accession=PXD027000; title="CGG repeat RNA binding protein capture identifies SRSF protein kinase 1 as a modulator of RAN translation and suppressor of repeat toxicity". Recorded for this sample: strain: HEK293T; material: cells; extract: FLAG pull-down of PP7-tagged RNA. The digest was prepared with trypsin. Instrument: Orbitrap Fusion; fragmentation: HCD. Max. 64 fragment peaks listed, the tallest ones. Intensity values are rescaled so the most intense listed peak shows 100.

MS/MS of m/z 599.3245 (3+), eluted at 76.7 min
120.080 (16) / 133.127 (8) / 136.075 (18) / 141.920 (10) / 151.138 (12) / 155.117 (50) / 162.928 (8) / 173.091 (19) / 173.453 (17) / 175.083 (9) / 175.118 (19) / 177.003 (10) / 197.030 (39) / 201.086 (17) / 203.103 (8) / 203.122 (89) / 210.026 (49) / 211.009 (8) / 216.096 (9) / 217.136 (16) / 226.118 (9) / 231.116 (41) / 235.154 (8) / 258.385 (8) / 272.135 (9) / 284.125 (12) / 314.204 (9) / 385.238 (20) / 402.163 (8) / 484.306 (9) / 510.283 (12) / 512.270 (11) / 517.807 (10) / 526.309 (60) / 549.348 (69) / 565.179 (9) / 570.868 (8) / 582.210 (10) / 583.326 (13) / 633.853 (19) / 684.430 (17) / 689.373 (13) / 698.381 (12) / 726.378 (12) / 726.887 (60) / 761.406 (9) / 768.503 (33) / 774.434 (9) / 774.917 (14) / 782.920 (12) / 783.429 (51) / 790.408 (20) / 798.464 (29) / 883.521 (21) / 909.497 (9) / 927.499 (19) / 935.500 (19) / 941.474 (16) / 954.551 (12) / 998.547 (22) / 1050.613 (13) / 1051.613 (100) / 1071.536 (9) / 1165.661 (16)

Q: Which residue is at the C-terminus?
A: Arginine [R].

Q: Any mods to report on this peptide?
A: Yes. What should be reported: a SILAC label on K12 and a heavy SILAC label on R17.

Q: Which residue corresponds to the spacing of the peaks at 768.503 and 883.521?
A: The distance between the peaks is 115.018, which fits the residue mass of aspartate (D), 115.027.

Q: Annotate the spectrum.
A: 549.35: y5, 768.50: y7, 883.52: y8, 954.55: y9, 1051.61: y10, 526.31: y10++, 1165.66: y11, 583.33: y11++, 633.85: y12++, 698.38: y13++, 726.89: y14++, 783.43: y15++, 231.12: b2, 517.81: y10-NH3++, 689.37: y13-H2O++, 774.43: y15-H2O++, 774.92: y15-NH3++, 203.12: a2, 216.10: int TN, 284.13: int PAD, 402.16: int GETN

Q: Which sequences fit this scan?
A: VMLGETNPADSK[Label:2H(4)]PGTIR[Label:13C(6)]
Confidence: high
Other candidates: none

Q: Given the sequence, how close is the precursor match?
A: Theory gives m/z 599.3254; the error is then -1.5 ppm.